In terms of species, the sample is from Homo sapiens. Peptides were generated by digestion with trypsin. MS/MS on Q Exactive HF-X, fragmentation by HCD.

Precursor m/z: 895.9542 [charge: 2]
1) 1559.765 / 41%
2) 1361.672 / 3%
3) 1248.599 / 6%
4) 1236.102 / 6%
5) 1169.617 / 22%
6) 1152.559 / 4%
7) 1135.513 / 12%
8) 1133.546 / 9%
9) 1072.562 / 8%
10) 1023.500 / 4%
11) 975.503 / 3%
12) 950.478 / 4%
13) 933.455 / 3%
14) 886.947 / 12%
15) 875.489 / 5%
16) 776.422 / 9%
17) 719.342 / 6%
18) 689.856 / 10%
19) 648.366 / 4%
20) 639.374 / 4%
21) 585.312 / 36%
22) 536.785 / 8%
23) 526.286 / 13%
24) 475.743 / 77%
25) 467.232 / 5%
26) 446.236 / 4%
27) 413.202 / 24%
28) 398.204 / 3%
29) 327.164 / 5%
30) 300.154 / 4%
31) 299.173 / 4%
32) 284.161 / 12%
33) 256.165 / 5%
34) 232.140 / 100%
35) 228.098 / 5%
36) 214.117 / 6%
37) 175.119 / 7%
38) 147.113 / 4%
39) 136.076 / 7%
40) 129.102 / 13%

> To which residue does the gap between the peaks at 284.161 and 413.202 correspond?
Here the gap is 129.041, a match for glutamate (E) with its residue mass of 129.043.

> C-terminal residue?
That is arginine (R).

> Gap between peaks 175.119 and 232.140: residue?
It works out to 57.021, which fits glycine (G) (residue mass 57.021).

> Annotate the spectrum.
y1 = 175.119 | y2 = 232.140 | y4 = 446.236 | y8 = 950.478 | y8^2+ = 475.743 | y12^2+ = 689.856 | b3 = 284.161 | b4 = 413.202 | b5 = 526.286 | b6 = 639.374 | b14 = 1559.765 | y5-NH3 = 585.312 | y8-NH3 = 933.455 | y8-NH3^2+ = 467.232 | y10-NH3 = 1135.513 | y11-NH3 = 1248.599 | y12-NH3 = 1361.672 | a3 = 256.165 | prec-H2O^2+ = 886.947 | internal GLE = 300.154 | imm Y = 136.076

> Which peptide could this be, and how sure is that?
(+42.01)-AGLELLSDQGYRVDGR (99%)

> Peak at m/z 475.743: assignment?
Ion: y8^2+. m/z: 475.743. Corresponds to the last 8 residues (QGYRVDGR), charge 2+.

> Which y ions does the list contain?
y1, y2, y4, y8 and y12.

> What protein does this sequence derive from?
Exosome complex component RRP41 (EXOSC4, Q9NPD3), residues 2 to 17.

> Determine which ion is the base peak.
That's y2 at m/z 232.140, in other words the last 2 residues (GR), charge 1+.